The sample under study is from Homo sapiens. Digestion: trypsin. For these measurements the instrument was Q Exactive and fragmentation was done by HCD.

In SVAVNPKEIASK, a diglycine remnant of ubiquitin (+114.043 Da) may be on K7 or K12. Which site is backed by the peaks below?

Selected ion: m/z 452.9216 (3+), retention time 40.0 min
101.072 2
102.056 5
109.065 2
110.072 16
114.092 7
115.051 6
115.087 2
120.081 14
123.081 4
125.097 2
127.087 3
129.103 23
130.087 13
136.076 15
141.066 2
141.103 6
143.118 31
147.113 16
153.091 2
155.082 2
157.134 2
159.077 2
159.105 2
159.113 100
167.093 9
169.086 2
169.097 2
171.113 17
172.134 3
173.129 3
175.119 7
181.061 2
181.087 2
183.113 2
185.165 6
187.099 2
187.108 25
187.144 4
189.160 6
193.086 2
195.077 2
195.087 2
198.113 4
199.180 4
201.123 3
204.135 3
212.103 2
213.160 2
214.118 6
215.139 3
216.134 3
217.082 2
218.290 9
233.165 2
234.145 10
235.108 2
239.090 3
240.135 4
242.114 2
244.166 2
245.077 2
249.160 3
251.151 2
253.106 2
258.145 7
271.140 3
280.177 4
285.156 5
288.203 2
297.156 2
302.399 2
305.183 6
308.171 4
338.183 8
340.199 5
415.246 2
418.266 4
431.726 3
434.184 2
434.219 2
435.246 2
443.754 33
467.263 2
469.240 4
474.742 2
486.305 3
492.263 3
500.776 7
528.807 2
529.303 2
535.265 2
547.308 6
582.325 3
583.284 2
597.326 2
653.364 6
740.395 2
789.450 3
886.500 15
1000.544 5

The modification is assigned to K7: SVAVNPK[GG]EIASK. Putting the modification on K7 matches y1 at 147.113, y2 at 234.145 and y5 at 547.308; putting it on K12 does not.

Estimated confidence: very high
Labelled peaks: 159.113 is a2, 443.754 is y7^2, 143.118 is internal VA-CO, 187.108 is b2, 129.103 is y1-H2O, 171.113 is internal VA, 147.113 is y1, 886.500 is y7, 130.087 is y1-NH3, 234.145 is y2, 500.776 is y8^2, 258.145 is b3, 547.308 is y5, 653.364 is internal PK[GG]EIA, 214.118 is internal VN, 305.183 is y3, 1000.544 is y8, 285.156 is internal AVN, 340.199 is internal PK[GG], 102.056 is imm E, 418.266 is y4, 469.240 is internal PK[GG]E, 240.135 is b3-H2O, 582.325 is internal PK[GG]EI, 201.123 is y4-NH3^2, 216.134 is y2-H2O, 789.450 is y6, 492.263 is y8-NH3^2, 740.395 is internal PK[GG]EIAS, 169.097 is b2-H2O, 159.077 is internal AS, 141.066 is internal AS-H2O, 212.103 is internal NP, 583.284 is internal NPK[GG]E, 529.303 is y5-H2O